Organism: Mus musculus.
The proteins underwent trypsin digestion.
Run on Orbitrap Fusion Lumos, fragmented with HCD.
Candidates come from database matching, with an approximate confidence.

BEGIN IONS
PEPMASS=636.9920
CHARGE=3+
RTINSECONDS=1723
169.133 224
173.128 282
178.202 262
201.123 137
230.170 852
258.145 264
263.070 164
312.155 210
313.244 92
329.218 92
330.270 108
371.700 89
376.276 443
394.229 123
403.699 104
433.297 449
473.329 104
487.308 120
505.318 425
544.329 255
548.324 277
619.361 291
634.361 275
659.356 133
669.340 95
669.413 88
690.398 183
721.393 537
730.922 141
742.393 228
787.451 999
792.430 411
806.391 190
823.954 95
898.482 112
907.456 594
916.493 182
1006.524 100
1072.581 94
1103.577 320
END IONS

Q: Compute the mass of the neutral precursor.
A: Applying (m/z − 1.00728) × 3 yields 1907.954 Da.

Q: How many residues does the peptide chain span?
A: Peptide length = 13 residues.

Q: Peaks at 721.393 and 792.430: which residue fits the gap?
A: Gap of 71.037 observed, consistent with residue mass 71.037 for alanine (A).

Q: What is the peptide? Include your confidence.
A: M(ox)DGEK(tmt)PVDASEEK(tmt), probability 99%

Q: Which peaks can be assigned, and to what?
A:
230.170: whole tag
907.456: y6
721.393: y4
376.276: y1
505.318: y2
792.430: y5
1103.577: y8
634.361: y3
544.329: internal GEK(tmt)
742.393: b5-CH4SO
312.155: internal PVD
806.391: b5
263.070: b2
730.922: y9(2+)
659.356: internal DGEK(tmt)
487.308: y2-H2O
403.699: b5(2+)
1006.524: y7
823.954: y11(2+)
669.413: internal K(tmt)PVD

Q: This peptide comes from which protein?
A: Threonine--tRNA ligase 1, cytoplasmic (Tars1, Q9D0R2), residues 13 to 25.

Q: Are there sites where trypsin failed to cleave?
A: No missed cleavages.

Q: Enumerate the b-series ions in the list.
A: b2 and b5.

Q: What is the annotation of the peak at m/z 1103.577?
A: Ion y8 is the peak at m/z 1103.577: the last 8 residues (PVDASEEK), charge 1+.